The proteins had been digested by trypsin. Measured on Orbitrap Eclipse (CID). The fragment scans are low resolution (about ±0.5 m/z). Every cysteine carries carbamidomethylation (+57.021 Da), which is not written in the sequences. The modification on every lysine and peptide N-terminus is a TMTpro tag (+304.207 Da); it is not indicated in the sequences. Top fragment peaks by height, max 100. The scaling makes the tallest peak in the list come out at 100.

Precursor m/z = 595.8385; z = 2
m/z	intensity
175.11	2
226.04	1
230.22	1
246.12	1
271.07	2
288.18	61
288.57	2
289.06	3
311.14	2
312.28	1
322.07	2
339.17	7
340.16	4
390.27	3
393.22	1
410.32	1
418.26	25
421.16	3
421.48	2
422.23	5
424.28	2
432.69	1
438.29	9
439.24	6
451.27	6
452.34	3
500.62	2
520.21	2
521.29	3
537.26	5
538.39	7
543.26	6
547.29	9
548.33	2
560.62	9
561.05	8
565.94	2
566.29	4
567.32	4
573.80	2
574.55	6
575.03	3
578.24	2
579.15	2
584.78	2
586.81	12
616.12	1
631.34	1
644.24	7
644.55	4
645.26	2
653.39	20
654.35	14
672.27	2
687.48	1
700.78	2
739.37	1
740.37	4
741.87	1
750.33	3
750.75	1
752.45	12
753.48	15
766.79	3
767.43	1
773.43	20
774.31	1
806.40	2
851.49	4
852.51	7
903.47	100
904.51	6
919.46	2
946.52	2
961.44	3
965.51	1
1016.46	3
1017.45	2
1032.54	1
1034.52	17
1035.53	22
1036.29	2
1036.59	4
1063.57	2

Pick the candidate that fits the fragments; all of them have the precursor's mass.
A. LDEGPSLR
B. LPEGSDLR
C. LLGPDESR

Candidate B. Matched fragment ions of the b and y series: 6 for A, 9 for B and 4 for C.

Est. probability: 85%
Peak annotations:
mz,ion
288.18,y2
390.27,a1
418.26,b1
547.29,y5
548.33,y5 isotope
586.81,parent-H2O 2+
644.24,b3
773.43,y7
774.31,y7 isotope
903.47,b6
904.51,b6 isotope
1016.46,b7
1017.45,b7 isotope